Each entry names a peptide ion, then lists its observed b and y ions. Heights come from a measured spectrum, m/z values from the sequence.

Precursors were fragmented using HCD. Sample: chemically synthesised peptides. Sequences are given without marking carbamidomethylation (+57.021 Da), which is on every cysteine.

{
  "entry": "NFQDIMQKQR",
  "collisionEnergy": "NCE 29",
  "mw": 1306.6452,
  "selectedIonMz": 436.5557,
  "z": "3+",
  "mz": [175.119, 216.140, 262.119, 280.169, 303.178, 345.689, 402.231, 431.272, 459.745, 523.774, 559.331, 597.308, 690.372, 803.456, 918.483],
  "intensity": [377, 65, 115, 82, 459, 491, 426, 459, 999, 442, 622, 197, 688, 262, 246],
  "annotation": ["y1", "y3^2", "b2", "y4^2", "y2", "y5^2", "y6^2", "y3", "y7^2", "y8^2", "y4", "y9^2", "y5", "y6", "y7"]
}

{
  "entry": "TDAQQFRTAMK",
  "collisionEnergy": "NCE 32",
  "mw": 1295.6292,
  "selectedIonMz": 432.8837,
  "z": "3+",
  "mz": [147.113, 217.082, 278.153, 288.119, 303.673, 349.190, 377.207, 424.206, 441.237, 450.238, 505.266, 510.249, 540.785, 598.298, 606.339, 753.408, 847.406, 881.466, 1009.525, 1019.490],
  "intensity": [999, 829, 340, 60, 40, 110, 60, 20, 240, 110, 310, 20, 859, 609, 210, 460, 110, 719, 90, 20],
  "annotation": ["y1", "b2", "y2", "b3", "y5^2", "y3", "y6^2", "b7^2", "y7^2", "y4", "y8^2", "b9^2", "y9^2", "y10^2", "y5", "y6", "b7", "y7", "y8", "b9"]
}

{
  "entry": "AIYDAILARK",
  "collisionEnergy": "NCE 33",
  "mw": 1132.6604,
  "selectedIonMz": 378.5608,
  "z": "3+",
  "mz": [147.113, 185.128, 244.171, 300.713, 303.214, 336.232, 374.251, 463.219, 475.277, 487.335, 600.419, 671.456, 786.483, 949.547],
  "intensity": [260, 190, 60, 40, 40, 100, 460, 70, 70, 999, 410, 729, 609, 60],
  "annotation": ["y1", "b2", "y4^2", "y5^2", "y2", "y6^2", "y3", "b4", "y8^2", "y4", "y5", "y6", "y7", "y8"]
}

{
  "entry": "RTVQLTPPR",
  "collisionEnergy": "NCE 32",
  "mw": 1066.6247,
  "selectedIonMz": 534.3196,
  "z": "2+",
  "mz": [175.119, 243.145, 258.156, 272.172, 350.211, 357.224, 369.224, 470.272, 485.283, 583.356, 598.367, 699.415, 711.415, 810.483, 893.520, 911.531],
  "intensity": [759, 30, 50, 100, 80, 40, 450, 160, 180, 160, 170, 999, 200, 270, 190, 629],
  "annotation": ["y1", "b4^2", "b2", "y2", "b6^2", "b3", "y3", "y4", "b4", "y5", "b5", "b6", "y6", "y7", "b8", "y8"]
}

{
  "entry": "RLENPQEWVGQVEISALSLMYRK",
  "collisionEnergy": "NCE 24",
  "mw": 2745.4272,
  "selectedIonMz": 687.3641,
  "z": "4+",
  "mz": [305.669, 369.698, 399.235, 434.220, 513.278, 527.259, 534.797, 565.315, 576.793, 591.339, 627.341, 655.860, 669.333, 705.395, 738.389, 745.393, 769.424, 797.434, 797.935, 847.469, 867.432, 940.509, 981.555, 1005.030, 1053.511, 1068.587, 1152.580, 1310.714],
  "intensity": [60, 90, 30, 130, 240, 160, 10, 20, 120, 20, 20, 70, 20, 80, 80, 60, 80, 20, 999, 370, 280, 270, 10, 170, 90, 30, 20, 10],
  "annotation": ["b5^2", "b6^2", "b3", "b7^2", "b4", "b8^2", "y9^2", "y15^3", "b9^2", "y10^2", "y16^3", "y11^2", "b11^2", "y12^2", "b6", "y19^3", "y13^2", "y6", "y14^2", "y15^2", "b7", "y16^2", "y8", "y17^2", "b8", "y9", "b9", "y11"]
}